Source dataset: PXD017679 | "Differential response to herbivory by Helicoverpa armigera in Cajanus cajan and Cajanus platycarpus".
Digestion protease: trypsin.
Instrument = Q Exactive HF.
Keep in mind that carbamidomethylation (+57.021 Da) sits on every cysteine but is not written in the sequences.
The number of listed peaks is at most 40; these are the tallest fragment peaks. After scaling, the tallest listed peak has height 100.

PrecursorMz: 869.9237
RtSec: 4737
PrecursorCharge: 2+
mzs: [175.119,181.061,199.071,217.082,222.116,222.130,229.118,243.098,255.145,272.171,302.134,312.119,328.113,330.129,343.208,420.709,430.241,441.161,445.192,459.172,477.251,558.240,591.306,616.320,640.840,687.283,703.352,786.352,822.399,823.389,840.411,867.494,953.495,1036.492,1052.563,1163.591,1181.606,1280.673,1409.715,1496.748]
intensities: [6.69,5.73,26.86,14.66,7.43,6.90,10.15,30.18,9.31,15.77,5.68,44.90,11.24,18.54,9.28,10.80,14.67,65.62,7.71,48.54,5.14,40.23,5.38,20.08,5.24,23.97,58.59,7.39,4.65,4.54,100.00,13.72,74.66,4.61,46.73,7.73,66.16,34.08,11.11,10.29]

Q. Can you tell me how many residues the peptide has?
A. The peptide is 15 residues long.

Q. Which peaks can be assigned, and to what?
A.
- y1, 175.119
- ES-H2O internal, 199.071
- ES internal, 217.082
- EV internal, 229.118
- b2, 243.098
- y2-NH3, 255.145
- y2, 272.171
- a3, 302.134
- b3-H2O, 312.119
- b3, 330.129
- y3, 343.208
- y7++, 420.709
- y4, 430.241
- b4-H2O, 441.161
- ESEV internal, 445.192
- b4, 459.172
- y8++, 477.251
- b5, 558.240
- y10++, 591.306
- y5, 616.320
- y11++, 640.840
- b6, 687.283
- y6, 703.352
- b7, 786.352
- y7-H2O, 822.399
- y7-NH3, 823.389
- y7, 840.411
- y8, 953.495
- b9, 1036.492
- y9, 1052.563
- y10-H2O, 1163.591
- y10, 1181.606
- y11, 1280.673
- y12, 1409.715
- y13, 1496.748

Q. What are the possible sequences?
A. [+42.0106]-AESEVEVIHSWSAPR, firm, 99%

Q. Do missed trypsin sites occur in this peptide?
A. Zero missed sites.

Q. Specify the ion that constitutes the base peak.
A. What appears at m/z 840.411 is y7, namely the last 7 residues (HSWSAPR), charge 1+.